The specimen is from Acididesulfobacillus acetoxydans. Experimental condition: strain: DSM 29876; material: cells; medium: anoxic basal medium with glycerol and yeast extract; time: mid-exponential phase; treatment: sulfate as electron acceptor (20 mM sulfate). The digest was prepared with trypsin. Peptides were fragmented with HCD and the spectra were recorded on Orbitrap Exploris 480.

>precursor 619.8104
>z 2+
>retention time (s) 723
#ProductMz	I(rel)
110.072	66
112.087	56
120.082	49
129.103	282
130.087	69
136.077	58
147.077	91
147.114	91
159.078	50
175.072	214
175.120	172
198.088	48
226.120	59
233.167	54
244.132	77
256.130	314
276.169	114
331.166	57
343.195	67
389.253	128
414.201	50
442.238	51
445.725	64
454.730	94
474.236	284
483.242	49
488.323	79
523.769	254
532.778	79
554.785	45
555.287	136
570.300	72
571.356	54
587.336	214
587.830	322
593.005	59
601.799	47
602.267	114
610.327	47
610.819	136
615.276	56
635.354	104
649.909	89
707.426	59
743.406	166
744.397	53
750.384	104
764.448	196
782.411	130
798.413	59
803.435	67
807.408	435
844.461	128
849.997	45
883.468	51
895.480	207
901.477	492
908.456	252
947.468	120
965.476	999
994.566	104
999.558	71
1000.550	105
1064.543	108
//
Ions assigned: 112.087 immonium R-NH3; 147.077 a2; 159.078 internal GT; 175.072 b2; 175.120 y1; 226.120 internal SVG-H2O; 244.132 internal SVG; 256.130 b3-H2O; 276.169 y2; 331.166 b4; 389.253 y3; 414.201 b5-H2O; 445.725 y8-H2O^2; 454.730 y8^2; 474.236 y9-H2O^2; 483.242 y9^2; 488.323 y4; 523.769 y10-H2O^2; 532.778 y10^2; 571.356 y5-CH4SO; 635.354 y5; 743.406 y7-CH4SO; 750.384 y6; 807.408 y7; 844.461 y8-CH4SO; 901.477 y9-CH4SO; 908.456 y8; 947.468 y9-H2O; 965.476 y9; 1000.550 y10-CH4SO; 1064.543 y10
ID: SSVGTGDM[Oxidation]VLTR
Chance of being right: 99%
Elemental formula: C49H87N15O20S
Matched intensity: 63%
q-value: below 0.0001
Protein match: Cupin 2 conserved barrel domain protein (DEACI_2467, A0A8S0W3L0)
Taxon: Acididesulfobacillus acetoxydans
Order not fixed by the main ion series: none